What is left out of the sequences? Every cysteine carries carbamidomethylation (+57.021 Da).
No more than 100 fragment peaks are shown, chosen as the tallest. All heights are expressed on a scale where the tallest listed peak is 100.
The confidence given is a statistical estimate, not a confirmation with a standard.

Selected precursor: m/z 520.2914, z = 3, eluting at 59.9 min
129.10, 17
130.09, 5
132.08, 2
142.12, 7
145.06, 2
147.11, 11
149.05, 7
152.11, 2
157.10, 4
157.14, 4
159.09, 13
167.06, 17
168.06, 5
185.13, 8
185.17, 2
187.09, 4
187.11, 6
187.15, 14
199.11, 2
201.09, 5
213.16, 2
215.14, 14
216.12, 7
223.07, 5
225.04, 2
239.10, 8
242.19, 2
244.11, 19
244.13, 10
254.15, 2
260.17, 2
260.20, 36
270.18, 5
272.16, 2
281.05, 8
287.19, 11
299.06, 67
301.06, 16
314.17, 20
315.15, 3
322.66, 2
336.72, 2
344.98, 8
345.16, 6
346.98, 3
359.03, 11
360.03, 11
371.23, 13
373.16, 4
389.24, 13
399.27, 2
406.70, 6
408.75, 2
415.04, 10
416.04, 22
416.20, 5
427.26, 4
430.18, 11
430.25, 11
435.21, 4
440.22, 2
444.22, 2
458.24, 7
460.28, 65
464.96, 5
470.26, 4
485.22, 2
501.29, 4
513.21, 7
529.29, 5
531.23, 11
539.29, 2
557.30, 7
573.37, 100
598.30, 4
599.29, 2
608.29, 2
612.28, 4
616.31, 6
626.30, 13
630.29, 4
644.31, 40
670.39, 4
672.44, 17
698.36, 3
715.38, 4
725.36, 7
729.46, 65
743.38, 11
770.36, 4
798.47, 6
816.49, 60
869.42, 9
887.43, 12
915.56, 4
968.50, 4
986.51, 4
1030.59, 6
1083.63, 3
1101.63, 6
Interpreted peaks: [(147.11, "y1 +K"), (260.20, "y2 +L"), (389.24, "y3 +E"), (460.28, "y4 +A"), (573.37, "y5 +L"), (287.19, "y5++"), (672.44, "y6 +V"), (336.72, "y6++"), (729.46, "y7 +G"), (816.49, "y8 +S"), (408.75, "y8++"), (915.56, "y9 +V"), (1030.59, "y10 +D"), (1101.63, "y11 +A"), (215.14, "b2 +LT"), (272.16, "b3 +G"), (458.24, "b4 +W"), (529.29, "b5 +A"), (644.31, "b6 +D"), (743.38, "b7 +V"), (887.43, "b9 +SG"), (986.51, "b10 +V"), (129.10, "y1-H2O"), (130.09, "y1-NH3"), (242.19, "y2-H2O"), (371.23, "y3-H2O"), (798.47, "y8-H2O"), (254.15, "b3-H2O"), (626.30, "b6-H2O"), (869.42, "b9-H2O"), (968.50, "b10-H2O"), (187.15, "a2"), (430.25, "a4"), (616.31, "a6"), (715.38, "a7"), (145.06, "SG internal"), (157.10, "GV internal"), (157.14, "LA-CO internal"), (185.13, "LA internal"), (185.17, "VL-CO internal"), (187.11, "VS internal"), (201.09, "AE internal"), (213.16, "VL internal"), (216.12, "GW-CO internal"), (244.11, "GW internal"), (244.13, "VSG internal"), (270.18, "GVL internal"), (314.17, "LAE internal"), (315.15, "GWA internal"), (345.16, "TGW internal"), (373.16, "WAD internal"), (416.20, "TGWA internal"), (427.26, "LAEL internal"), (430.18, "GWAD internal"), (159.09, "immonium W")]
Leading candidate: LTGWADVSGVLAELK, confident
Calculated monoisotopic mass: 1557.8403 Da | Precursor error: +7.8 ppm | Matched intensity: 70% | Bonds covered: 13 of 14 | Protein: Solute carrier family 2, facilitated glucose transporter member 4 (SLC2A4, P14672) | Protein positions: 247-261 | Protein's organism: Homo sapiens | Residues the ladder does not order: L1-T2

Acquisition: The sample derives from Homo sapiens. The protein sample was treated with trypsin for digestion. Fragment ions were generated by HCD.